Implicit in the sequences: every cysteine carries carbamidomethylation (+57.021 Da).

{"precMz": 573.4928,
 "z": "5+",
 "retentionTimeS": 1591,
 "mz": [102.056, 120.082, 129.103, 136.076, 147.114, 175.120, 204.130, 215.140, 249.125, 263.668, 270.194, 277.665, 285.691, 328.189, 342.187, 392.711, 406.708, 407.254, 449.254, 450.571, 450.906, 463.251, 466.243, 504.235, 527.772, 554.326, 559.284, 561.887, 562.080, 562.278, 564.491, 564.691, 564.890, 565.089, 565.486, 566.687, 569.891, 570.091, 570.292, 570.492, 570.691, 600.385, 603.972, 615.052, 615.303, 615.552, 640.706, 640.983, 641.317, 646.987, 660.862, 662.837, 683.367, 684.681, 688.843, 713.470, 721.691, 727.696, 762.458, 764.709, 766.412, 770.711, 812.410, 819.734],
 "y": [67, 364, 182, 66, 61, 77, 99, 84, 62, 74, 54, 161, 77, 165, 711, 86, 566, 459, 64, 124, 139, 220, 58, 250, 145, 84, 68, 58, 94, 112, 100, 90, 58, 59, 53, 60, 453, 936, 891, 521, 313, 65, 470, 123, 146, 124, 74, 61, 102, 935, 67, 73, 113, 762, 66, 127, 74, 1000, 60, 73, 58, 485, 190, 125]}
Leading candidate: LRHFEELETIMDREREALEYQR, high
Modifications: none; Matched intensity: 72%; Bond coverage: 11 of 21; From protein: SWI/SNF complex subunit SMARCC2 (SMARCC2, Q8TAQ2); Residues: 903-924; Taxon: Homo sapiens; Order taken from the database: L1-R2, I10-D12, R13-E19, Y20-Q21
Interpreted peaks:
mz,ion
727.696,y17+++
570.091,precursor-NH3^5
646.987,y15+++
570.292,y13+++
684.681,y16+++
342.187,b5++
406.708,b6++
770.711,y18+++
603.972,y14+++
407.254,b3+
569.891,precursor-H2O^5
120.082,immonium F
463.251,b7++
812.410,b6+
277.665,b4++
527.772,b8++
450.906,y10+++ isotope
819.734,y19+++
450.571,y10+++
683.367,b5+
204.130,b3++
554.326,b4+
215.140,int TI
175.120,y1+
102.056,immonium E
136.076,immonium Y
466.243,y3+
270.194,b2+

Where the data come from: Organism: Homo sapiens. The sample: clinical group: histologically normal; time: fetal; material: ovary; extract: basic reversed-phase peptide fractionation; method: basic reversed-phase fractionation, LTQ Orbitrap Velos; fraction: 25. Enzyme used for proteolysis: trypsin. The data were collected using HCD fragmentation.